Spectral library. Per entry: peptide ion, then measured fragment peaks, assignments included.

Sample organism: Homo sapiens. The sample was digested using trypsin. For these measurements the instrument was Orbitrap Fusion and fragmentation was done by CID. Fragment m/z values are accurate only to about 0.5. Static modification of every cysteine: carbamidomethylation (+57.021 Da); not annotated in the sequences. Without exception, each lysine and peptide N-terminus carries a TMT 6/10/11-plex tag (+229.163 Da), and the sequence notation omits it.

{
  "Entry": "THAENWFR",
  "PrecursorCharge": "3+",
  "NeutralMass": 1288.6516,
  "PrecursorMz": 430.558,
  "mz_array": [674.38,424.83,187.14,334.82,468.25,622.24,421.65,220.73,234.67,412.22,391.91,402.26,270.22,751.47,419.16,386.17,320.83,508.14,331.26,413.34,623.33,322.22,403.30,566.43,410.32,343.14,539.34,567.67,469.27,484.96,822.26,377.48,501.40,470.96,686.40,415.58,175.13,400.60,408.84,450.59,557.70,230.22,416.37,359.27,383.24,705.29,734.17,344.20,387.35,323.26,201.16,198.75,520.38,558.93,395.01,509.44,319.03,330.17,256.17,358.02,668.44,440.28,235.32,212.63],
  "intensity_array": [100,68,49,43,43,42,30,30,28,28,24,24,24,23,22,21,20,19,17,15,14,11,11,11,9,8,8,8,8,7,7,7,7,7,7,7,7,7,6,6,6,6,6,6,6,5,5,5,5,5,4,4,4,4,4,4,4,4,4,4,4,4,4,3],
  "ion": ["","p-H2O+++","","b4++","b2","y4","","","b2++","","b5++","","b3++","y5","","","y7+++","y3","b1","","y4 isotope","y2","","","","","b3","","b2 isotope","","y6","","","","","","y1","","","","","","","","","","","","","","","","","","","","","","","","b4","a2","",""]
}
ID confidence: 99%